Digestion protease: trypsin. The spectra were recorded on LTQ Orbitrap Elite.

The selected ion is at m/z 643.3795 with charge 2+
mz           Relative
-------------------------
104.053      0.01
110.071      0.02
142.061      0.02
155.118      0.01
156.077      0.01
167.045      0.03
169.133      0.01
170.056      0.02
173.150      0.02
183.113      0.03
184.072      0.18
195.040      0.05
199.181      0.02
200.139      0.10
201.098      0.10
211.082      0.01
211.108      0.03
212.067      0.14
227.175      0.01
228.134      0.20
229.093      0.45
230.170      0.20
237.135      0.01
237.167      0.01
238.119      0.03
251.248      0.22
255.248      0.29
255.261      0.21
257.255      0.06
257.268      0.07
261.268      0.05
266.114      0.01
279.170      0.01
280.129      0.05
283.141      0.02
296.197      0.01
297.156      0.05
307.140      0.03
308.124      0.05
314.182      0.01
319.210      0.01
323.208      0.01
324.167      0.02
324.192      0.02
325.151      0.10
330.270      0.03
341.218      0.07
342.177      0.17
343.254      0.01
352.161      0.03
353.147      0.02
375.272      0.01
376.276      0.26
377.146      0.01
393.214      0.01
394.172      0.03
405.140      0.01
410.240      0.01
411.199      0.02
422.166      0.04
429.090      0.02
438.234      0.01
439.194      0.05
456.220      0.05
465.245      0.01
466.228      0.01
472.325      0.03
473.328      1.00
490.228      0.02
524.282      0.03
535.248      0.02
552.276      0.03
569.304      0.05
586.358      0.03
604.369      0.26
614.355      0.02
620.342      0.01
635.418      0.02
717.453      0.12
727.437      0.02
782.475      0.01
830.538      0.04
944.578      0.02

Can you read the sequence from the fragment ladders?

The precursor appears at m/z 643.3795 with charge 2+; its neutral mass is 1284.744 Da.

y series from the C-terminal end, starting value H2O + H+ (19.018):
y1 376.276: +357.258 = K(+229.16)
y2 473.328: +97.052 = P
y3 604.369: +131.041 = M
y4 717.453: +113.084 = L/I
y5 830.538: +113.085 = L/I
y6 944.578: +114.040 = N
Delta (MH+ - last y): 341.17 = residues not identified by this step

b fragments, read from the N-terminus, starting with one proton (1.007):
b2 229.093: +228.086 = a gap consistent with M + P, or N + N
b3 342.177: +113.084 = L/I
b4 456.220: +114.043 = N
b5 569.304: +113.084 = L/I

Together the steps give {228.086}LNLLMPK(+229.16), with each open stretch written as its mass. I and L are not distinguished.

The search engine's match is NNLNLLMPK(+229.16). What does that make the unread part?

228.086: NN, 228.086 by calculation
Whole peptide: calculated 1284.743 Da, measured 1284.744.

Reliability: 99%
Peaks accounted for: 104.053 -> imm. M; 199.181 -> int(LL-CO); 200.139 -> int(NL-CO); 201.098 -> a2; 211.082 -> b2-H2O; 212.067 -> b2-NH3; 227.175 -> int(LL); 228.134 -> int(NL); 229.093 -> b2; 230.170 -> whole tag; 314.182 -> a3; 324.167 -> b3-H2O; 325.151 -> b3-NH3; 341.218 -> int(LNL); 342.177 -> b3; 376.276 -> y1; 439.194 -> b4-NH3; 456.220 -> b4; 473.328 -> y2; 552.276 -> b5-NH3; 569.304 -> b5; 586.358 -> y8^2; 604.369 -> y3; 717.453 -> y4; 830.538 -> y5; 944.578 -> y6